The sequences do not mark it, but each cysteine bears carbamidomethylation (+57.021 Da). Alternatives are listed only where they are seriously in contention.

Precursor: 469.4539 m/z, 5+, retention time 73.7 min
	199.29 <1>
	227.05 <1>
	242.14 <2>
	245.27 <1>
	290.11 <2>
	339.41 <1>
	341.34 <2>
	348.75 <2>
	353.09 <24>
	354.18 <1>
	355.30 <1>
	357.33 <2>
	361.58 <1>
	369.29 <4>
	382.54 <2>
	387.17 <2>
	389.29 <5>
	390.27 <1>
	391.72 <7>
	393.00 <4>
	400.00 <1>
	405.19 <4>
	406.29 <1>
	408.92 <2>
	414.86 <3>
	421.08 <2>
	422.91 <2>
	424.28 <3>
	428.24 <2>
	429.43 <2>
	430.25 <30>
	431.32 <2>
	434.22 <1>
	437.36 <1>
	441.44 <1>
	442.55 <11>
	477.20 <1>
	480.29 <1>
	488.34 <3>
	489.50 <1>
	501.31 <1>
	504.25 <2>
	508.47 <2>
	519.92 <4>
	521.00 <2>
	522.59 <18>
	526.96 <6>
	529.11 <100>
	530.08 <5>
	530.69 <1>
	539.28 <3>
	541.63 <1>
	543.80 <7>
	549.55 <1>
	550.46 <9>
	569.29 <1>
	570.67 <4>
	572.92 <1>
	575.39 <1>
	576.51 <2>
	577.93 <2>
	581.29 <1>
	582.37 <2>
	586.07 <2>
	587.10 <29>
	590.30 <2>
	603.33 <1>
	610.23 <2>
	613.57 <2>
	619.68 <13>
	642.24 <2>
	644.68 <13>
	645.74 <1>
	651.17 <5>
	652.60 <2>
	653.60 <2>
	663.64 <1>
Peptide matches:
#1 IKVIKMAVCEDPDKLDVVRD (near certain, 99%)
Modified residues: only the fixed ones
Theoretical neutral mass: 2342.2338 Da
Explained intensity: 58%
Backbone bonds with an ion: 8 of 19
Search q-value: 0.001
Source protein: Uncharacterized hydrolase C25B8.12c (SPAC25B8.12c, Q9UTA6)
Protein positions: 168-187
Protein's organism: Schizosaccharomyces pombe
Termini: one end was not made by the enzyme
Order not fixed by the main ion series: I1-V3, I4-V8, P12-D16, R19-D20
Ion assignments: y2 = 290.11 | y3 = 389.29 | y4 = 488.34 | y9^2+ = 529.11 | b3 = 341.34 | b8^2+ = 442.55 | b9^2+ = 522.59 | b10^2+ = 587.10 | b11^2+ = 644.68 | b11^3+ = 430.25 | b16^3+ = 619.68 | y3 isotope = 390.27 | y4 isotope = 489.50

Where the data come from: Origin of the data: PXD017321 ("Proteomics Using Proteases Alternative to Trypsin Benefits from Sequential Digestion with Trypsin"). Species of origin: Schizosaccharomyces pombe OY26. Experimental condition: strain: oy26; material: whole cell lysate; extract: in-gel digest with GluC. The digestion used Glu-C. Measured on LTQ Orbitrap Elite (CID). Fragment m/z values are accurate only to about 0.5.